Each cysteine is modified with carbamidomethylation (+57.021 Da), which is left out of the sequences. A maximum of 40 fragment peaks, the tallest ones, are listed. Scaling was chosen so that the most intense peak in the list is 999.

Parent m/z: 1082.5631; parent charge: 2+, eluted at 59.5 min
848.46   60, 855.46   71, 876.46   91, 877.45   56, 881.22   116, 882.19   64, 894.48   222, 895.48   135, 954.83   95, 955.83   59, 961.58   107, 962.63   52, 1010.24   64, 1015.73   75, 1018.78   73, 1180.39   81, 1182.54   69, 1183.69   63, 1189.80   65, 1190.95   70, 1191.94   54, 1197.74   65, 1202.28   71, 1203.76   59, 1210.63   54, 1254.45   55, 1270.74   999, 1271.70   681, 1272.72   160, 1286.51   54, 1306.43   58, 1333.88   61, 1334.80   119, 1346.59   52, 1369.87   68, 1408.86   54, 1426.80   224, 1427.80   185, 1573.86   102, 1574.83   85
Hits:
1. YLQDAFGVPLVIQLTDDEK	90%
PTMs: none
Monoisotopic mass: 2163.1100 Da
Precursor error: +0.8 ppm
Share of listed intensity explained: 59%
Bond coverage: 6 of 18
Source protein: Tryptophan--tRNA ligase, cytoplasmic (CHLRE_12g522350v5, A8J5U1)
Taxon: Chlamydomonas reinhardtii
Neutral mass: 2163.112 Da
Order not shown by the fragments: Y1-A5, P9-V11, Q13-K19
Peak identities: y7 (848.46) | b8-H2O (876.46) | b8 (894.48) | b8 isotope (895.48) | y8 (961.58) | y8 isotope (962.63) | b11 (1203.76) | y11 (1270.74) | y11 isotope (1271.70) | y12 (1369.87) | y13-H2O (1408.86) | y13 (1426.80) | y14 (1573.86) | y14 isotope (1574.83)

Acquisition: The sample was taken from Chlamydomonas reinhardtii. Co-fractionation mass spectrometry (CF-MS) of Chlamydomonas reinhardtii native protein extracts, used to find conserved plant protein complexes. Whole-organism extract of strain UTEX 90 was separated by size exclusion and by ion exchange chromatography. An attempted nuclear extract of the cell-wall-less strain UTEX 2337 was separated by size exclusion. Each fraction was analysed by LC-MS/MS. Conditions of this sample: run type: fraction series; material: whole cells; fraction: 50. The protease used was trypsin. Which fragmentation method? CID. Low-resolution MS/MS; allow 0.5 m/z on fragment masses.